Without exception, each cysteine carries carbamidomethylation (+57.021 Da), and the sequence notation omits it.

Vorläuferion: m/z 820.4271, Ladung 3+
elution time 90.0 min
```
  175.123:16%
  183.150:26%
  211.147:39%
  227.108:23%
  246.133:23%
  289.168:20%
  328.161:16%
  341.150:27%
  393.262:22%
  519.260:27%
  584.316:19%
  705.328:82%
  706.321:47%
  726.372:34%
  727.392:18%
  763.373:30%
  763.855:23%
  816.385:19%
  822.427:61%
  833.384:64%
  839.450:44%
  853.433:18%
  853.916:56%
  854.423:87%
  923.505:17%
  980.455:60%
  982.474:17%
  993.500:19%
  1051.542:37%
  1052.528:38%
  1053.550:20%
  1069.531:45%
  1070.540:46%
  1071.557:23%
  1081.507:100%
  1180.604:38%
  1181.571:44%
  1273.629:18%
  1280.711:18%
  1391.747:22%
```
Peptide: QLHEFAITEPLVTFQGETENR 90%
Matched intensity: 49%; Backbone bonds with an ion: 11 of 20; From protein: Centrosomal protein of 55 kDa (CEP55, Q53EZ4); Position in protein: 399-419; Organism: Homo sapiens; Observed mass: 2458.259 Da; Stretches of unproven order: Q1-F5, T8-E9, P10-V12, G16-E17, T18-E19
Fragment annotation: 175.12 y1; 289.17 y2; 519.26 y4; 705.33 y6; 833.38 y7; 980.46 y8; 1081.51 y9; 328.16 b5^2; 726.37 b6; 839.45 b7; 1069.53 b9; 822.43 b7-NH3; 1051.54 b9-H2O; 1052.53 b9-NH3; 1070.54 b9 isotope

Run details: Organism of origin: Homo sapiens. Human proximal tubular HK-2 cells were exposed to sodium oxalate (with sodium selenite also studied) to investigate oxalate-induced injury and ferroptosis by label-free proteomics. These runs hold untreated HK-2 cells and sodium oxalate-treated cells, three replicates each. Conditions of this sample: strain: HK-2; material: cells; treatment: sodium oxalate. Protein digestion was performed with trypsin. Data were collected with HCD fragmentation on Q Exactive.